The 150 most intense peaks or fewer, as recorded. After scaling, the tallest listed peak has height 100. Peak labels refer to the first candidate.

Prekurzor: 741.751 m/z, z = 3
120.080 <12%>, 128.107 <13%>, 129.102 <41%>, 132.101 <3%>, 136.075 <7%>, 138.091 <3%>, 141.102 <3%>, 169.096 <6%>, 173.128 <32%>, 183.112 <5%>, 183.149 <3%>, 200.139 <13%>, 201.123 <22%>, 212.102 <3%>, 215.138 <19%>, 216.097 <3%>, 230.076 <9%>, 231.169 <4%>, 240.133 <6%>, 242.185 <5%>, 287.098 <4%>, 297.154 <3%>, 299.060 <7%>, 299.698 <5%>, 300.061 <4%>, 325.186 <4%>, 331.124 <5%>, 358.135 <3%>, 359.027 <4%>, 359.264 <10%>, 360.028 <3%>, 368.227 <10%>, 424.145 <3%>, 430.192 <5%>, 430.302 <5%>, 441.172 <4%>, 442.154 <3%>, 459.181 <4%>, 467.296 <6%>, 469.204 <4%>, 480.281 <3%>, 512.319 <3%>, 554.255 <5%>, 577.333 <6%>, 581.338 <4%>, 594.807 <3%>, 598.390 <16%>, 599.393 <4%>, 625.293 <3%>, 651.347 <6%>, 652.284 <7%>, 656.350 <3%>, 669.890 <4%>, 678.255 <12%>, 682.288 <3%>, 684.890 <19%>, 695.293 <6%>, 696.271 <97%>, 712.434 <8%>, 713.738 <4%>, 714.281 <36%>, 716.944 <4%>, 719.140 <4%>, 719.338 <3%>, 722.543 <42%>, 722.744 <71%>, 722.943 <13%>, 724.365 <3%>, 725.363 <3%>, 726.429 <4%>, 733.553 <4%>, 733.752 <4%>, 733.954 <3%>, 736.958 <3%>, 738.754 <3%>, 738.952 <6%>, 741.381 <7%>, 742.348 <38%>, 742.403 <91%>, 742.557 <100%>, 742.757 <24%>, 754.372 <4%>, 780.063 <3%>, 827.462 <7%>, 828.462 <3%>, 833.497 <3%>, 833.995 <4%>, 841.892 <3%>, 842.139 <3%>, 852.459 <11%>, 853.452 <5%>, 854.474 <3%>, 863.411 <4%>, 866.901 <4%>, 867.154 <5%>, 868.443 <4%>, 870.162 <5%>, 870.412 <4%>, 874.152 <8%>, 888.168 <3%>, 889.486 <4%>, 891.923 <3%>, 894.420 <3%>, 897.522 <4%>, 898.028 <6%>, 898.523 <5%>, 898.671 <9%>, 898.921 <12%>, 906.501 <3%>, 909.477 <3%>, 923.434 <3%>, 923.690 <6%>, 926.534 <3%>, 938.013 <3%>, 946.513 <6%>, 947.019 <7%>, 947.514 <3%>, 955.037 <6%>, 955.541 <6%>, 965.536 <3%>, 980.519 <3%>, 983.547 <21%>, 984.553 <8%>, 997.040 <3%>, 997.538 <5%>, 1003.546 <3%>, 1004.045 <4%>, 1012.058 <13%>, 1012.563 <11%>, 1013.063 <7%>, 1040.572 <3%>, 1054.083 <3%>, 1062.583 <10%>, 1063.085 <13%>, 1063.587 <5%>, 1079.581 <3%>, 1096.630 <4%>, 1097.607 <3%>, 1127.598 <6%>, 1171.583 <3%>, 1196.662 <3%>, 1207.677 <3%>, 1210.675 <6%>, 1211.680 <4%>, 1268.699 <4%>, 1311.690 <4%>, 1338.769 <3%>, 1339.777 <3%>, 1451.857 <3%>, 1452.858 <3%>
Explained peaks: y1 132.101, a2 173.128, b2-H2O 183.112, b2 201.123, y2 231.169, int PAA 240.133, int NDG 287.098, b3-H2O 297.154, y6(2+) 299.698, int TND 331.124, int NDGA 358.135, y3 359.264, int PAAK 368.227, b4 430.192, y4 430.302, int PAAKV 467.296, b5-H2O 469.204, y6 598.390, y6 M+1 599.393, y13(2+) 669.890, y7 712.434, y14(2+) 726.429, b8-H2O 754.372, y8 827.462, y8 M+1 828.462, y16(2+) 833.497, y16(2+) M+1 833.995, b9-NH3 868.443, y18(2+) 897.522, y18(2+) M+1 898.028, y18(2+) M+2 898.523, y9 926.534, y19(2+) 955.037, y19(2+) M+1 955.541, y10-H2O 965.536, y10 983.547, y10 M+1 984.553, b20(2+) 997.040, b20(2+) M+1 997.538, y20-NH3(2+) 1003.546, y20-NH3(2+) M+1 1004.045, y20(2+) 1012.058, y20(2+) M+1 1012.563, y20(2+) M+2 1013.063, y21(2+) 1062.583, y21(2+) M+1 1063.085, y21(2+) M+2 1063.587, y11 1096.630, b11 1127.598, y12 1210.675, y12 M+1 1211.680, y13 1338.769, y13 M+1 1339.777, y14 1451.857, y14 M+1 1452.858
Proposed sequence: VTNDGATILKNIGVDNPAAKVL
Conf.: 99%
Next best: none close
Chemical formula: C97H167N27O32 | Monoisotopic mass: 2222.2270 Da | Intensity explained: 27% | Bonds covered: 18 of 21 | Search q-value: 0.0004 | From protein: T-complex protein 1 subunit beta (CCT2, P78371) | Residues whose order the peaks leave open: G5-A6, T7-I8, P17-A18

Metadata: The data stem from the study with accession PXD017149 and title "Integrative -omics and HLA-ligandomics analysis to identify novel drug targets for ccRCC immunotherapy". The biological material was derived from Homo sapiens. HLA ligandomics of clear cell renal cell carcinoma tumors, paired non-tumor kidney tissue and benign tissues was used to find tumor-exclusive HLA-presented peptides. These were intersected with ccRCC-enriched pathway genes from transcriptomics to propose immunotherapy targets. Sample conditions: material: tumor tissue; clinical group: clear cell renal cell carcinoma; extract: HLA class II peptides (Tü39 and L243 immunoprecipitation). Sample preparation did not include digestion with a protease. For these measurements the instrument was LTQ Orbitrap and fragmentation was done by HCD.